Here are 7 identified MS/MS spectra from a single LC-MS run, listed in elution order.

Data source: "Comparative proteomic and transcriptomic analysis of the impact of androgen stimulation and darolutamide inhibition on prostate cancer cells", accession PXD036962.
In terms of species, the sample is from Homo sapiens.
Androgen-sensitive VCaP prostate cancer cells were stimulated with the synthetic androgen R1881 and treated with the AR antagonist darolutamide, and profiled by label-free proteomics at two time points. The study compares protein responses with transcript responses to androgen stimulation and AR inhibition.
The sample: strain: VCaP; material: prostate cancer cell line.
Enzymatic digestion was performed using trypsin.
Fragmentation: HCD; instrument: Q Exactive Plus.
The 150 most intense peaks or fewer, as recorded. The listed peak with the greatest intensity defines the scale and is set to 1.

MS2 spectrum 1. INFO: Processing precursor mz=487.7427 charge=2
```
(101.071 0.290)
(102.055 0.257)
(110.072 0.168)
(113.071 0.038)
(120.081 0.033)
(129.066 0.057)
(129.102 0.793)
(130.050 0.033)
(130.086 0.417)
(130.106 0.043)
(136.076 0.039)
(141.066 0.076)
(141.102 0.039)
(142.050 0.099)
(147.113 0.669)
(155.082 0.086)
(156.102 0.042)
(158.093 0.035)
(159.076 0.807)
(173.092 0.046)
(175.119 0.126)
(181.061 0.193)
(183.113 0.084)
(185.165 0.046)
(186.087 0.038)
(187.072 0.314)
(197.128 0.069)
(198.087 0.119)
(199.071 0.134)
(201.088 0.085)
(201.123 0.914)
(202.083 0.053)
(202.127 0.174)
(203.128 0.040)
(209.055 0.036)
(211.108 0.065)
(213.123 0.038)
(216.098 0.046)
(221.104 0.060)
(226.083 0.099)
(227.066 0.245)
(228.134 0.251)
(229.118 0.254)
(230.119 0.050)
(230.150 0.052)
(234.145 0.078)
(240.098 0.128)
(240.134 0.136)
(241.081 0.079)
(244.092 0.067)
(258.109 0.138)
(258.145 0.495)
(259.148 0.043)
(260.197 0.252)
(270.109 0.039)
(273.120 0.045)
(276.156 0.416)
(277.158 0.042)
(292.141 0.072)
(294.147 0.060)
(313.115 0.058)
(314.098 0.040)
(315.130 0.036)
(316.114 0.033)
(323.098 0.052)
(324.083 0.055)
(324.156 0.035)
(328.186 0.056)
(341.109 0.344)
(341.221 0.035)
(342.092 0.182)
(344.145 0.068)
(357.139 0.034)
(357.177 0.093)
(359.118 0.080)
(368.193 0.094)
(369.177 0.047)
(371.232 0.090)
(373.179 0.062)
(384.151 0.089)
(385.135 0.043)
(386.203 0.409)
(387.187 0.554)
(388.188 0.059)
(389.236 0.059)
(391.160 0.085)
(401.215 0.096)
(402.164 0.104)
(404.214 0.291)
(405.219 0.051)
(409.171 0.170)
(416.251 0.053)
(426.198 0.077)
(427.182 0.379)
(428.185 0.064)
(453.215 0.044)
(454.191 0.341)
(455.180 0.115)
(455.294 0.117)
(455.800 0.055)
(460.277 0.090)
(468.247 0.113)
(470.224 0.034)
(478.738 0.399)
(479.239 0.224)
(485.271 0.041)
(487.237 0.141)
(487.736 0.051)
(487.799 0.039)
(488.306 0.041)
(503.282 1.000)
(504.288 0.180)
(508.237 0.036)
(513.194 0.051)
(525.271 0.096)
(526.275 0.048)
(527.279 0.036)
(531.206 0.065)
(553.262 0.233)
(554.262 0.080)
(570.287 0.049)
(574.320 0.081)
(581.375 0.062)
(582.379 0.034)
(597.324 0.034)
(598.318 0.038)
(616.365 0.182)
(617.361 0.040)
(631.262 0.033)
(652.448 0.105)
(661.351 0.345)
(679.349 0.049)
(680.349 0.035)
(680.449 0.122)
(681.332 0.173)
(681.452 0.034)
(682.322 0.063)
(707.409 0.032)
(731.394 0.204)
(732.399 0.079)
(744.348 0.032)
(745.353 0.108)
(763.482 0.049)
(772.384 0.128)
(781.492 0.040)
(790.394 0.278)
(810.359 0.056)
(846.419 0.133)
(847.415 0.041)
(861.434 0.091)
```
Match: QDDIVQEK, firm, 99%
Annotation:
147.113 → y1
276.156 → y2
404.214 → y3
503.282 → y4
616.365 → y5
731.394 → y6
846.419 → y7
244.092 → b2
359.118 → b3
129.102 → y1-H2O
130.086 → y1-NH3
258.145 → y2-H2O
386.203 → y3-H2O
387.187 → y3-NH3
485.271 → y4-H2O
226.083 → b2-H2O
227.066 → b2-NH3
341.109 → b3-H2O
342.092 → b3-NH3
454.191 → b4-H2O
455.180 → b4-NH3
553.262 → b5-H2O
810.359 → b7-H2O
101.071 → a1
216.098 → a2
478.738 → parent-H2O 2+
201.123 → int. DI-CO
228.134 → int. VQ
229.118 → int. DI
240.098 → int. QE-H2O
258.109 → int. QE
328.186 → int. DIV
341.221 → int. IVQ
344.145 → int. DDI
357.177 → int. VQE
102.055 → E immonium
130.106 → y1-H2O iso1
202.127 → int. DI-CO iso1
203.128 → int. DI-CO iso2
230.119 → int. DI iso1
259.148 → y2-H2O iso1
277.158 → y2 iso1
388.188 → y3-NH3 iso1
405.219 → y3 iso1
479.239 → parent-H2O 2+ iso1
504.288 → y4 iso1
554.262 → b5-H2O iso1
732.399 → y6 iso1
847.415 → y7 iso1

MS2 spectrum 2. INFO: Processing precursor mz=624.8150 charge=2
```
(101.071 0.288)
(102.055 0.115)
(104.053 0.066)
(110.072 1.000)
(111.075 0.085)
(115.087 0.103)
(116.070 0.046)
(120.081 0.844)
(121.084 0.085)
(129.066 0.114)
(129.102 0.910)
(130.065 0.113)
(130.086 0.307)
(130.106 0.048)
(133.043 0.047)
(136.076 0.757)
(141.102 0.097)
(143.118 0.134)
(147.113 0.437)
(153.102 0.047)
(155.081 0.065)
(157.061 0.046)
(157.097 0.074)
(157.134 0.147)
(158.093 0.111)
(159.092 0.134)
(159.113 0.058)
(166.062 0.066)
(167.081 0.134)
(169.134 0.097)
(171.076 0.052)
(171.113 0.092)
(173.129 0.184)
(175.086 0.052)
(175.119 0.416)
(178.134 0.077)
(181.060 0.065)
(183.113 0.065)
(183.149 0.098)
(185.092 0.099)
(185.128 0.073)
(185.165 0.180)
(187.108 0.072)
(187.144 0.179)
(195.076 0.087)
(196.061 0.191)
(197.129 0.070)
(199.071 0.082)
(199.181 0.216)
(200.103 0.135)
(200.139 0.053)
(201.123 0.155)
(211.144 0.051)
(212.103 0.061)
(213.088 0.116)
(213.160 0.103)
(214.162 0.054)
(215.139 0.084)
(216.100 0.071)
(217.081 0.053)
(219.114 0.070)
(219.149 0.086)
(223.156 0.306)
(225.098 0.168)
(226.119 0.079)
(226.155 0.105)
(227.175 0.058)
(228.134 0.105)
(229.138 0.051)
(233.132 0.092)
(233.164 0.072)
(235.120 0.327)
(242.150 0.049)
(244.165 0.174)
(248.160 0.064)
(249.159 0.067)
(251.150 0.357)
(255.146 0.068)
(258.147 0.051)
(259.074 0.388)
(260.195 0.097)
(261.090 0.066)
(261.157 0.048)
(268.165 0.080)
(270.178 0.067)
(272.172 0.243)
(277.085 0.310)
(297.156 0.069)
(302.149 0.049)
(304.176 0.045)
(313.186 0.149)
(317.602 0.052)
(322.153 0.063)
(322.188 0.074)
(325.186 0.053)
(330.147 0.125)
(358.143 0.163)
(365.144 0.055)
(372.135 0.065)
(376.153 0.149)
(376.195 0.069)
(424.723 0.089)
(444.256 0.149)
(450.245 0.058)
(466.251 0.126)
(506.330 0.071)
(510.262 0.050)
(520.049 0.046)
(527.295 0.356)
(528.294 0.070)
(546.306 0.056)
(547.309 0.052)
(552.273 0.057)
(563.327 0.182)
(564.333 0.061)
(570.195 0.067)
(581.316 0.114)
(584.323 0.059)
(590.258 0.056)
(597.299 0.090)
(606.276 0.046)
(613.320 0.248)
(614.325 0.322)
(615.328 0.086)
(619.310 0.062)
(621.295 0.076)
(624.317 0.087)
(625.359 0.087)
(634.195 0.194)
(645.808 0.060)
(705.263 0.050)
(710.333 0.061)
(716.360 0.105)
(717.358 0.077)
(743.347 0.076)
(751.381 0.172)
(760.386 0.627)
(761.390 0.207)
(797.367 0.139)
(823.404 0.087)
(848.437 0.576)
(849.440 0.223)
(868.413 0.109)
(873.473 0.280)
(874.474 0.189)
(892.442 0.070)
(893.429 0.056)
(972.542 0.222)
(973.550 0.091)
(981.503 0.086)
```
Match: EM[Oxidation]VIFFGHPR, firm, 99%
Annotation:
175.119 → y1
272.172 → y2
466.251 → y4
613.320 → y5
760.386 → y6
873.473 → y7
972.542 → y8
277.085 → b2
376.153 → b3
158.093 → y1-NH3
255.146 → y2-NH3
213.088 → b2-CH4SO
259.074 → b2-H2O
358.143 → b3-H2O
102.055 → a1
104.053 → M immonium
110.072 → H immonium
120.081 → F immonium
111.075 → H immonium iso1
121.084 → F immonium iso1
761.390 → y6 iso1
874.474 → y7 iso1
973.550 → y8 iso1

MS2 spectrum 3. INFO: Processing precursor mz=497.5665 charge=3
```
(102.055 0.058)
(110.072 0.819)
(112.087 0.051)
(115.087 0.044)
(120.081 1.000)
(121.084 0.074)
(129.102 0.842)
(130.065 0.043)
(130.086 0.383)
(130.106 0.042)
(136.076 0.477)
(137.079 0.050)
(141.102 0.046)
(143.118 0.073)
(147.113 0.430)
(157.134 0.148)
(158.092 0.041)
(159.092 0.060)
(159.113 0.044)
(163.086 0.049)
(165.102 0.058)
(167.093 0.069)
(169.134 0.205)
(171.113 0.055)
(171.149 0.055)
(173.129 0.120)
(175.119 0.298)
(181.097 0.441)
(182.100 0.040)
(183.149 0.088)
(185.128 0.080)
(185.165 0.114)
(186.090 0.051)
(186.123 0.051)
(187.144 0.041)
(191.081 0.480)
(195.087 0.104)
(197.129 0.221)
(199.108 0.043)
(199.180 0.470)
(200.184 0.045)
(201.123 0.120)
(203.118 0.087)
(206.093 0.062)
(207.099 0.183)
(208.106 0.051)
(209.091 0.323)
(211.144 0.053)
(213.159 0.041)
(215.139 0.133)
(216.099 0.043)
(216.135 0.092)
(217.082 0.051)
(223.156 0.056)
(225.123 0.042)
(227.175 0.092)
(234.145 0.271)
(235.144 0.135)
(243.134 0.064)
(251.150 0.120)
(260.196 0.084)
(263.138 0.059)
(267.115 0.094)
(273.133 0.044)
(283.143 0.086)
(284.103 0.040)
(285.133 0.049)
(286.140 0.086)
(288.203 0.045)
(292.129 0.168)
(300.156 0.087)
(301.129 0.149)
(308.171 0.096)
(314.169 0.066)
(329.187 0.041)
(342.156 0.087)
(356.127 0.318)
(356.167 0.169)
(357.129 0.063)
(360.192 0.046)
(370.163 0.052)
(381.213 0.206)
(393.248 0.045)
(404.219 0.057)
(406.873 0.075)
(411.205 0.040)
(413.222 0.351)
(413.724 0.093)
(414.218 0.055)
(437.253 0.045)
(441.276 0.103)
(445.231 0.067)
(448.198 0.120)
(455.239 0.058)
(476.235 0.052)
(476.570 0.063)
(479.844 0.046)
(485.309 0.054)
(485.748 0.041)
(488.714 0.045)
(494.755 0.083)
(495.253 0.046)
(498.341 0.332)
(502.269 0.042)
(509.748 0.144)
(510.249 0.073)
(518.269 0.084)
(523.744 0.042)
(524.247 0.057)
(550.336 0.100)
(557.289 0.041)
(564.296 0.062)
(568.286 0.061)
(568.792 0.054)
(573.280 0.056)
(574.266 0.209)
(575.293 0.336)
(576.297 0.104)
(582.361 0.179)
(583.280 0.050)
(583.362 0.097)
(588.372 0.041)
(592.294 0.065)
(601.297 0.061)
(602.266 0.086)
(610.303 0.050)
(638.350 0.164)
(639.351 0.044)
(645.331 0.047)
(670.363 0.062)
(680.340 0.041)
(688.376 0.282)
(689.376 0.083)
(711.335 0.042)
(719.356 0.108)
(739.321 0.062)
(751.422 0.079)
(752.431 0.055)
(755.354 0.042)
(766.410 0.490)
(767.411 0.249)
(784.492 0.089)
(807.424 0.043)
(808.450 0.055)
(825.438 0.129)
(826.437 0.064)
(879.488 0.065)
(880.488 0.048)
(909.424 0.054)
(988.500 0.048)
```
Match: [Gln->pyro-Glu]-QPM[Oxidation]FYHLGHFSK, firm, 99%
Annotation:
147.113 → y1
234.145 → y2
381.213 → y3
518.269 → y4
575.293 → y5
688.376 → y6
825.438 → y7
413.222 → y7 2+
988.500 → y8
494.755 → y8 2+
568.286 → y9 2+
209.091 → b2
356.127 → b3
129.102 → y1-H2O
130.086 → y1-NH3
216.135 → y2-H2O
670.363 → y6-H2O
807.424 → y7-H2O
404.219 → y7-H2O 2+
485.748 → y8-H2O 2+
191.081 → b2-H2O
292.129 → b3-CH4SO
739.321 → b6-CH4SO
909.424 → b8-CH4SO
181.097 → a2
476.235 → parent-CH4SO 3+
143.118 → int. LG-CO
167.093 → int. GH-CO
171.113 → int. LG
195.087 → int. GH
223.156 → int. HL-CO
251.150 → int. HL
273.133 → int. YH-CO
285.133 → int. HF
301.129 → int. YH
308.171 → int. HLG
342.156 → int. GHF
445.231 → int. HLGH
448.198 → int. FYH
455.239 → int. LGHF
110.072 → H immonium
120.081 → F immonium
136.076 → Y immonium
121.084 → F immonium iso1
130.106 → y1-H2O iso1
137.079 → Y immonium iso1
182.100 → a2 iso1
357.129 → b3 iso1
413.724 → y7 2+ iso1
476.570 → parent-CH4SO 3+ iso1
495.253 → y8 2+ iso1
568.792 → y9 2+ iso1
576.297 → y5 iso1
689.376 → y6 iso1
826.437 → y7 iso1

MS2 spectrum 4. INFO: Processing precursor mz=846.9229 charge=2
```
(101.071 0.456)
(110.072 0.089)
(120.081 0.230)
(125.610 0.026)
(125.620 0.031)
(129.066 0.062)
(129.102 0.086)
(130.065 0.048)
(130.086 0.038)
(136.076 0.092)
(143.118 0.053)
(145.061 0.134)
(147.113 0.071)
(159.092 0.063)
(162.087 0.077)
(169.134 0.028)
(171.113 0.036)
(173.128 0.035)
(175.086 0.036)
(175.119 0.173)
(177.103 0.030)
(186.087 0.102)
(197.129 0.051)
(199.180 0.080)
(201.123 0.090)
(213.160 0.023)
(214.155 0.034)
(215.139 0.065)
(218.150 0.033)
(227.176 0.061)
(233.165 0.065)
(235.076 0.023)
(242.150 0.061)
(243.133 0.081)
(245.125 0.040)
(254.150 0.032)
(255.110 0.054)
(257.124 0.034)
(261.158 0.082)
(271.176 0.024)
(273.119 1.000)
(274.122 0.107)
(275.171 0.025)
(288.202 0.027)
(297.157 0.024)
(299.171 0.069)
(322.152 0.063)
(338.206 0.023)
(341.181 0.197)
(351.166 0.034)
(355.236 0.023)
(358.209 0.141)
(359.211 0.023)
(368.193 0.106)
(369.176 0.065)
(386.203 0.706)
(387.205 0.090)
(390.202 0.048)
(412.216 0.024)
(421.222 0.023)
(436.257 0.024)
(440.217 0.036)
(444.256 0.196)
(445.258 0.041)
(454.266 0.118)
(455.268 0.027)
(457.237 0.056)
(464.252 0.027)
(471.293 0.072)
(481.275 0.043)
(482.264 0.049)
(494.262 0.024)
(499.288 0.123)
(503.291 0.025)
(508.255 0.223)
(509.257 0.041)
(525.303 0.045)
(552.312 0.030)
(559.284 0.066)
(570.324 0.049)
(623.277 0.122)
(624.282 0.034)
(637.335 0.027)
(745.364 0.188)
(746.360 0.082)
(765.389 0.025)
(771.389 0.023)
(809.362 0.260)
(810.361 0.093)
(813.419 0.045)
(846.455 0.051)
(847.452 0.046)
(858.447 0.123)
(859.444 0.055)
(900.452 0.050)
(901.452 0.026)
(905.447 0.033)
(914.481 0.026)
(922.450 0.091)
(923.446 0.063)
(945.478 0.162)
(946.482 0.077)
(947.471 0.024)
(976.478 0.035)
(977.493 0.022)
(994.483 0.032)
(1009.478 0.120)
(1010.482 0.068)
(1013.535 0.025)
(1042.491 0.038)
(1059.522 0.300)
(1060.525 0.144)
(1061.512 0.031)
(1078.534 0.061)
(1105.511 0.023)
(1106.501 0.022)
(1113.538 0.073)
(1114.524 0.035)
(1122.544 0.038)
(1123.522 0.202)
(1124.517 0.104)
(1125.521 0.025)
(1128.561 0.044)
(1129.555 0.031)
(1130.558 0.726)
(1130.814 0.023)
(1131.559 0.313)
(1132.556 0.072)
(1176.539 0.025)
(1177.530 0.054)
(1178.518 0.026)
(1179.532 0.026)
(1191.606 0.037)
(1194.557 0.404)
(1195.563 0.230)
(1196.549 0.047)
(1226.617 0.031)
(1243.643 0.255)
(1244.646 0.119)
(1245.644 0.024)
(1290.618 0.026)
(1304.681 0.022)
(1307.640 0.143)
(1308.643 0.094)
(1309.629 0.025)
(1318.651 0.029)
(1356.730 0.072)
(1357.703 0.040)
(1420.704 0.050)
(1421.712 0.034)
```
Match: SGQLIANSIWDSVM[Oxidation]R, firm, 99%
Annotation:
175.119 → y1
322.152 → y2
421.222 → y3
508.255 → y4
623.277 → y5
809.362 → y6
922.450 → y7
1009.478 → y8
1123.522 → y9
1194.557 → y10
1307.640 → y11
145.061 → b2
273.119 → b3
386.203 → b4
499.288 → b5
570.324 → b6
444.256 → y4-CH4SO
559.284 → y5-CH4SO
745.364 → y6-CH4SO
858.447 → y7-CH4SO
945.478 → y8-CH4SO
1059.522 → y9-CH4SO
1105.511 → y9-H2O
1106.501 → y9-NH3
1130.558 → y10-CH4SO
1176.539 → y10-H2O
1177.530 → y10-NH3
1243.643 → y11-CH4SO
1290.618 → y11-NH3
1356.730 → y12-CH4SO
255.110 → b3-H2O
368.193 → b4-H2O
369.176 → b4-NH3
481.275 → b5-H2O
482.264 → b5-NH3
552.312 → b6-H2O
245.125 → a3
358.209 → a4
471.293 → a5
173.128 → int. SI-CO
186.087 → int. GQ
199.180 → int. LI-CO
201.123 → int. SI
214.155 → int. QL-CO
227.176 → int. LI
242.150 → int. QL
299.171 → int. GQL
355.236 → int. QLI
387.205 → int. SIW
101.071 → Q immonium
159.092 → W immonium
274.122 → b3 iso1
359.211 → a4 iso1
445.258 → y4-CH4SO iso1
509.257 → y4 iso1
624.282 → y5 iso1
810.361 → y6 iso1
859.444 → y7-CH4SO iso1
923.446 → y7 iso1
946.482 → y8-CH4SO iso1
1010.482 → y8 iso1
1060.525 → y9-CH4SO iso1
1124.517 → y9 iso1
1125.521 → y9 iso2
1131.559 → y10-CH4SO iso1
1132.556 → y10-CH4SO iso2
1195.563 → y10 iso1
1244.646 → y11-CH4SO iso1
1245.644 → y11-CH4SO iso2
1308.643 → y11 iso1

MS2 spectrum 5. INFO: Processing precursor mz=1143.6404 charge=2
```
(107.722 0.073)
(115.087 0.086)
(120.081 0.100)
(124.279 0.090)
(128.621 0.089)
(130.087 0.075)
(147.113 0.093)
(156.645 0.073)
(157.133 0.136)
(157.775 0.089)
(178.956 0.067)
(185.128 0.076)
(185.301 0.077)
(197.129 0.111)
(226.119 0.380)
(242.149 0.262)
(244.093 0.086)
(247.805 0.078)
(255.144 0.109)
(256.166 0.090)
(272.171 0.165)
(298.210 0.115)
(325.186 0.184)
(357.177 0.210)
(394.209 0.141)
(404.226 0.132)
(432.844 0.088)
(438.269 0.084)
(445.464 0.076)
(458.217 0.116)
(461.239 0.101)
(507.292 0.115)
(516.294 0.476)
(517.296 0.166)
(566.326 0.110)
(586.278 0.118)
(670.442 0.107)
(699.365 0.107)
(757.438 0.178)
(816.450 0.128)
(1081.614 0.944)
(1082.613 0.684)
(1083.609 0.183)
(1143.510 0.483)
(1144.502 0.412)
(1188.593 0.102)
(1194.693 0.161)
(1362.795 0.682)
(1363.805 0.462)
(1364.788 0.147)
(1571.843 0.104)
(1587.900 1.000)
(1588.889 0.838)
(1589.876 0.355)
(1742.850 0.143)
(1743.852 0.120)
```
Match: ALLQDSAPQPALPQVQIPFPR, good, 90%
Annotation:
272.171 → y2
516.294 → y4
757.438 → y6
1081.614 → y9
1194.693 → y10
1362.795 → y12
1587.900 → y14
185.128 → b2
298.210 → b3
699.365 → b7
255.144 → y2-NH3
157.133 → a2
226.119 → int. PQ
242.149 → int. LQ
244.093 → int. QD
325.186 → int. PQV
357.177 → int. LQD
394.209 → int. APQP
438.269 → int. LPQV
507.292 → int. PQPAL
566.326 → int. PQVQI
120.081 → F immonium
517.296 → y4 iso1
1082.613 → y9 iso1
1083.609 → y9 iso2
1363.805 → y12 iso1
1588.889 → y14 iso1

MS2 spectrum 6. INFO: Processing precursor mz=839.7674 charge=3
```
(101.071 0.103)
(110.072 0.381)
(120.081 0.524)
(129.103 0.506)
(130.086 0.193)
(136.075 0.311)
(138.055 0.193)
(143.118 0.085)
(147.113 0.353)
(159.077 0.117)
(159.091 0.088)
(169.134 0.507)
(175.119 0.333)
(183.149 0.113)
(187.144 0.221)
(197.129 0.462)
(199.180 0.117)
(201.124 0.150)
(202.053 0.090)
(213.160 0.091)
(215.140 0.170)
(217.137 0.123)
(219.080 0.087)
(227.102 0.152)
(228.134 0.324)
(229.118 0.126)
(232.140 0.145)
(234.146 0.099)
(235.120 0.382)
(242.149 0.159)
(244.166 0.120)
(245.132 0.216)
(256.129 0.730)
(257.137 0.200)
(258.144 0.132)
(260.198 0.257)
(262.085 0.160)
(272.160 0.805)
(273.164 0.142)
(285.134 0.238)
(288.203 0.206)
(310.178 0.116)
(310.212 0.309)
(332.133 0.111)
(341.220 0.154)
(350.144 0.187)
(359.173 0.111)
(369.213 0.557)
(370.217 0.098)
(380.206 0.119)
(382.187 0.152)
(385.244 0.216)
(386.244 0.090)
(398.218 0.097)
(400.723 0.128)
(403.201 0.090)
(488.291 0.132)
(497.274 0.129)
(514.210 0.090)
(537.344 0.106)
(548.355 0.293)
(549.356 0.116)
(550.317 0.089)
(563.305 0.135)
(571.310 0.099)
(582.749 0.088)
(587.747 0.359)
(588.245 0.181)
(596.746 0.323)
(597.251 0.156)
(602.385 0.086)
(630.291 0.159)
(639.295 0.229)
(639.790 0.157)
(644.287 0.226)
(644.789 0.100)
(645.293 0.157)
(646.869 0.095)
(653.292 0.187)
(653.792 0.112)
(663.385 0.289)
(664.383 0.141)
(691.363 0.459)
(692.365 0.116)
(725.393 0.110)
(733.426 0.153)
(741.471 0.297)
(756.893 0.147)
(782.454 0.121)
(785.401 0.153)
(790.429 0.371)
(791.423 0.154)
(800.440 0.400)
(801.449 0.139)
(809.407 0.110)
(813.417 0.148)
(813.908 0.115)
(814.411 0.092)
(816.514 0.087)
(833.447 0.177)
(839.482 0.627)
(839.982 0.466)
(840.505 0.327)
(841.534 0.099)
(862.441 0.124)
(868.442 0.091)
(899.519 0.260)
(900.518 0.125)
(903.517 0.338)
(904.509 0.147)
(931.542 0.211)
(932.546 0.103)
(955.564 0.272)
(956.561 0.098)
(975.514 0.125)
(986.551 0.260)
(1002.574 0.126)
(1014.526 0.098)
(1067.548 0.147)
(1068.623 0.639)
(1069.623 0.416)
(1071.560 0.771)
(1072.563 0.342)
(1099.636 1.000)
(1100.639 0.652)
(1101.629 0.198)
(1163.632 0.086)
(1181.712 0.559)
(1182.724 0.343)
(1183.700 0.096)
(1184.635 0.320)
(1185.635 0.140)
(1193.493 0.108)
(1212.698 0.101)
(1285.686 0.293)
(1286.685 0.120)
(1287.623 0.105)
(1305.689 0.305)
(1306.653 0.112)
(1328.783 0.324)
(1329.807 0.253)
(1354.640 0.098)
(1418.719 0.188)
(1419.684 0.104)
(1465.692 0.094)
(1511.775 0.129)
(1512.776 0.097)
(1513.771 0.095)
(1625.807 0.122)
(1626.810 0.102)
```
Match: AM[Oxidation]ESHKDEFTIIPVLVGALSESK, good, 90%
Annotation:
147.113 → y1
234.146 → y2
563.305 → y5
691.363 → y7
790.429 → y8
903.517 → y9
1002.574 → y10
1099.636 → y11
550.317 → y11 2+
219.080 → b2
596.746 → b10 2+
653.292 → b11 2+
129.103 → y1-H2O
130.086 → y1-NH3
587.747 → b10-H2O 2+
644.287 → b11-H2O 2+
228.134 → int. VGA
242.149 → int. GAL
272.160 → int. ALS
310.212 → int. IPV
341.220 → int. LVGA
110.072 → H immonium
120.081 → F immonium
273.164 → int. ALS iso1
588.245 → b10-H2O 2+ iso1
597.251 → b10 2+ iso1
644.789 → b11-H2O 2+ iso1
645.293 → b11-H2O 2+ iso2
653.792 → b11 2+ iso1
692.365 → y7 iso1
1100.639 → y11 iso1

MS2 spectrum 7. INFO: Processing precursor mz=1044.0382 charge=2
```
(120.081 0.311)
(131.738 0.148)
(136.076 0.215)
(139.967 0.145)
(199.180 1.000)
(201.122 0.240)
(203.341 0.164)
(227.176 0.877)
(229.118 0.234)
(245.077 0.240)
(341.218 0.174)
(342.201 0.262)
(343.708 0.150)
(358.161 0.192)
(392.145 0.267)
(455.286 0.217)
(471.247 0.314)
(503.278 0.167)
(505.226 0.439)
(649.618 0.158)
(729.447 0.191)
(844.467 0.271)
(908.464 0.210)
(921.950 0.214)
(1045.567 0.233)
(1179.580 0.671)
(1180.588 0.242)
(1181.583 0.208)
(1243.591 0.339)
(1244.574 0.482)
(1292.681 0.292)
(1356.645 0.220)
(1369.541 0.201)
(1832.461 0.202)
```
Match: LLLDEFLGYDDILM[Oxidation]SSVK, good, 90%
Annotation:
908.464 → y8
1243.591 → y11
1356.645 → y12
227.176 → b2
455.286 → b4
844.467 → b7
1179.580 → b10
503.278 → y5-CH4SO
729.447 → y7-CH4SO
921.950 → y16-H2O 2+
199.180 → a2
201.122 → int. LD-CO
229.118 → int. LD
342.201 → int. LLD
505.226 → int. LDEF
120.081 → F immonium
136.076 → Y immonium
1180.588 → b10 iso1
1181.583 → b10 iso2